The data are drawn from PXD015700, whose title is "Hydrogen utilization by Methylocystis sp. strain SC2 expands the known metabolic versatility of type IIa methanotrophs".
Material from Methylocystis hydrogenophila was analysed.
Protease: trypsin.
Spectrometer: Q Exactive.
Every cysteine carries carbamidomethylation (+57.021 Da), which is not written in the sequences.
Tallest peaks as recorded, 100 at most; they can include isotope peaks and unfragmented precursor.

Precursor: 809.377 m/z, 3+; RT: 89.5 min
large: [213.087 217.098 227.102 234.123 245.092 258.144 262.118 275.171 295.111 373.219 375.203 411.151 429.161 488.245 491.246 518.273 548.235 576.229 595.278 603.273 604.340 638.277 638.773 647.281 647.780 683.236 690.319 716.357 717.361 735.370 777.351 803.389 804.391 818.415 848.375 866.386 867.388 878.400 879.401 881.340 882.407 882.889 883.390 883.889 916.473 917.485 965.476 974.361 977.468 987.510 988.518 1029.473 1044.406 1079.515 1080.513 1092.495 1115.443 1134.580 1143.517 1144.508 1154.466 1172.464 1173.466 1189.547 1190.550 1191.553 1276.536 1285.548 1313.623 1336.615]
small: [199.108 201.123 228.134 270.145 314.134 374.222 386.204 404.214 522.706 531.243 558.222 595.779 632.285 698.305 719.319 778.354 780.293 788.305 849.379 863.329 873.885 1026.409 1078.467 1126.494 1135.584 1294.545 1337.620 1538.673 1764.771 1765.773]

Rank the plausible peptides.
* FNLSSLPESDFPDVTSGDFSHK (99%)

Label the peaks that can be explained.
518.273 y(4), 690.319 y(6) +GD, 777.351 y(7) +S, 878.400 y(8) +T, 977.468 y(9) +V, 1092.495 y(10) +D, 1189.547 y(11) +P, 595.278 y(11) 2+, 1336.615 y(12) +F, 1538.673 y(14) +SD, 1764.771 y(16) +PE, 882.889 y(16) 2+, 262.118 b(2) +FN, 375.203 b(3) +L, 873.885 y(16)-H2O 2+, 245.092 b(2)-NH3, 234.123 a(2), 314.134 internal PES, 429.161 internal PESD, 576.229 internal PESDF, 595.779 y(11) 2+ isotope, 778.354 y(7) isotope, 879.401 y(8) isotope, 883.390 y(16) 2+ isotope, 883.889 y(16) 2+ 2nd isotope, 1190.550 y(11) isotope, 1191.553 y(11) 2nd isotope, 1337.620 y(12) isotope, 1765.773 y(16) isotope
Likely co-fragmented peptide: TPHDEWDYAGINFM[+15.9949]MLSEQK [z=3] - 199.108 b(2), 275.171 y(2), 404.214 y(3), 491.246 y(4), 735.370 y(6), 881.340 b(7), 882.407 y(7), 1029.473 y(8), 1044.406 b(8), 1115.443 b(9), 1143.517 y(9), 1172.464 b(10), 1285.548 b(11), 1313.623 y(11)